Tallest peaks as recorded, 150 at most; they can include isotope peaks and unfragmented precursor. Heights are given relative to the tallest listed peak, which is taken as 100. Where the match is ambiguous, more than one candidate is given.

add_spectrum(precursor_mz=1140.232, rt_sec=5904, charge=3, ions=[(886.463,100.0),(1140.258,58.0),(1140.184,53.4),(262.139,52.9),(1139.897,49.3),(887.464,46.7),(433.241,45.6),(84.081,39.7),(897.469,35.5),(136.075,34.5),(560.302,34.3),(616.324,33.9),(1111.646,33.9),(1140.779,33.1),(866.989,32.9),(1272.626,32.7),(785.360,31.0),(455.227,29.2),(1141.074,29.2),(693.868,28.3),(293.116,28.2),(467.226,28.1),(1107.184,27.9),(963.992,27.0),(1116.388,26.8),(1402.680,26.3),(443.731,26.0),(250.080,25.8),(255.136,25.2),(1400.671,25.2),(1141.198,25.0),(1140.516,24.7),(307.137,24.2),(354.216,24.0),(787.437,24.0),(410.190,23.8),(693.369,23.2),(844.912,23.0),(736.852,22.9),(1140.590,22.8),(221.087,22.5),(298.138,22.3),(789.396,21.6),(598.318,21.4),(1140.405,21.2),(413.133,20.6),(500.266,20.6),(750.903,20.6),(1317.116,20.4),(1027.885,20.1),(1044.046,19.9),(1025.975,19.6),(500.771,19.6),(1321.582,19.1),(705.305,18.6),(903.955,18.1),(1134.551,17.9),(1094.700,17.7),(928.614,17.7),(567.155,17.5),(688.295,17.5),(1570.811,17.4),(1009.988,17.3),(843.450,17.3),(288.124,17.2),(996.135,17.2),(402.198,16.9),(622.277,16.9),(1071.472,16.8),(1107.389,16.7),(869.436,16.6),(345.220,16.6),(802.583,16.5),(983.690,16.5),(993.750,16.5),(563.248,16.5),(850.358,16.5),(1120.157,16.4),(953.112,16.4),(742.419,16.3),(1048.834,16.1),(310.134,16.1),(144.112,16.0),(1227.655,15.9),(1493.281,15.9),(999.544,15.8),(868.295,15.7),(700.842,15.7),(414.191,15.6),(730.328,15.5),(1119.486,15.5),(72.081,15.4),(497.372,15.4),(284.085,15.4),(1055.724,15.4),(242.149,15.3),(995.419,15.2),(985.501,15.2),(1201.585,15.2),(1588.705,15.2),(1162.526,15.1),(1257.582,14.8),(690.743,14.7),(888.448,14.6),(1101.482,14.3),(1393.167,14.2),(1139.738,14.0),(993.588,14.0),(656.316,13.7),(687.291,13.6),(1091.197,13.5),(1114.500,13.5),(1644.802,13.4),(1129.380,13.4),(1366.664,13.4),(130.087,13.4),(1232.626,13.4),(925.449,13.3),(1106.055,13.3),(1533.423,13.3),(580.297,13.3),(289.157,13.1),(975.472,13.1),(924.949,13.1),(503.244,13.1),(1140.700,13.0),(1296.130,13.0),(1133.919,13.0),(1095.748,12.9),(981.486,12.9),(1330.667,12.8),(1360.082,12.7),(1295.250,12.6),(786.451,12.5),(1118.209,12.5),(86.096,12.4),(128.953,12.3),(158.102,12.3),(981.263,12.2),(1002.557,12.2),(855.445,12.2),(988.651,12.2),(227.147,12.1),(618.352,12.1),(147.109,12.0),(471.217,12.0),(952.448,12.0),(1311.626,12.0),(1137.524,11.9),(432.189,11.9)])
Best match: GGSVTTLGLEEDGIAAVYGNELGSEIPQEVKDK(+43.01)
Estimated confidence: doubtful
Could also be: GGSVTTLGLEEDGIAAVYGNELGSEIPQEVK(+43.01)DK - doubtful
Precursor neutral mass: 3417.674 Da
Fragment ions (top candidate): imm(V) (72.08) | imm(K-NH3) (84.08) | imm(L/I) (86.10) | imm(Y) (136.08) | GIA internal (242.15) | y2-NH3 (288.12) | b5 (402.20) | GNEL internal (414.19) | y3 (433.24) | y7 2+ (443.73) | y8 2+ (500.27) | y8 2+ isotope (500.77) | b6 (503.24) | b7-H2O (598.32) | b7 (616.32) | y12 2+ (693.37) | y12 2+ isotope (693.87) | y6 (789.40) | y7-NH3 (869.44) | y7 (886.46) | y7 isotope (887.46) | b10-H2O (897.47) | y16 2+ (924.95) | y16 2+ isotope (925.45) | y8 (999.54) | y18 2+ (1009.99) | p-NH3 3+ (1134.55) | y11 (1272.63) | b14-H2O (1311.63) | y24 2+ (1317.12) | y26-H2O 2+ (1393.17) | b15 (1400.67) | b17 (1570.81)

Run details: This one is from Haloferax mediterranei ATCC 33500. The study characterises the membrane proteome of the haloarchaeon Haloferax mediterranei grown anaerobically with nitrate (denitrifying conditions). Membranes were solubilised with Triton X-100 into micelles, which were enriched for denitrification enzymes by two anion-exchange chromatography steps, and the crude extract and eluates were analysed by LC-MS/MS. Recorded for this sample: strain: R-4 (ATCC 33500); material: membrane fraction (detergent micelles); genotype: wild type; treatment: anaerobic with 50 mM nitrate (denitrifying); time: 6 days anaerobic incubation; medium: 20% salt water with 0.5% yeast extract; extract: Triton X-100 solubilised membrane proteins; method: reversed-phase peptide LC, positive ESI QTOF, Auto MS/MS. Peptides were generated by digestion with trypsin. How were the ions fragmented? By CID.